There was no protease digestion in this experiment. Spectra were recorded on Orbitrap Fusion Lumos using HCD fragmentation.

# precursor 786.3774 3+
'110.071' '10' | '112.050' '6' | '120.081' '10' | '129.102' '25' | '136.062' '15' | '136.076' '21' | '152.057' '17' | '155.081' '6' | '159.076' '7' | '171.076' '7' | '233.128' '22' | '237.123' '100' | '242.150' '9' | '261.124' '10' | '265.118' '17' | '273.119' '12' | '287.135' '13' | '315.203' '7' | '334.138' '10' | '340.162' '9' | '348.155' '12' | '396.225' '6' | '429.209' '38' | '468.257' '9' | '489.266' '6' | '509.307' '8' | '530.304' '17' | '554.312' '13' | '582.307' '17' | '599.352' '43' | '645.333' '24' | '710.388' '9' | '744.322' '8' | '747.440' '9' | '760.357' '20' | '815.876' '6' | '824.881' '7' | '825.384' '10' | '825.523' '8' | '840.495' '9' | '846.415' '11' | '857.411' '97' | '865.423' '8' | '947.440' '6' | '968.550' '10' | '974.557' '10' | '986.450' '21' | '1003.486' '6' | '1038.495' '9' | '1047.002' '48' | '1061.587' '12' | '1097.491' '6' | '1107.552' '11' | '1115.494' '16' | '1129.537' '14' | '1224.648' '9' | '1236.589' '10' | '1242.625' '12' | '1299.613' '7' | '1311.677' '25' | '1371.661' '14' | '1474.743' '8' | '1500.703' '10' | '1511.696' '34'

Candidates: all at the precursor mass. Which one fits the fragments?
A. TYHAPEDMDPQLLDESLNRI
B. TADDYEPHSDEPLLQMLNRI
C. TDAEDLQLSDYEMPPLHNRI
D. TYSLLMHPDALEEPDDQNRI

D fits best. Matched b and y ion counts: 4 for A, 0 for B, 1 for C and 18 for D.

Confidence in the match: confident
What each peak is: imm(H) 110.07, imm(Y) 136.08, a2 237.12, b2 265.12, b3-H2O 334.14, y7^2+ 429.21, y4 530.30, y5 645.33, y6 760.36, y14-H2O^2+ 815.88, y14^2+ 824.88, y14^2+ 13C 825.38, b7 846.42, y7 857.41, y8 986.45, y17^2+ 1003.49, y18-NH3^2+ 1038.50, y18^2+ 1047.00, y9-H2O 1097.49, y9 1115.49, b10 1129.54, b11 1242.63, y11 1299.61, b12 1371.66, b13 1500.70, y13 1511.70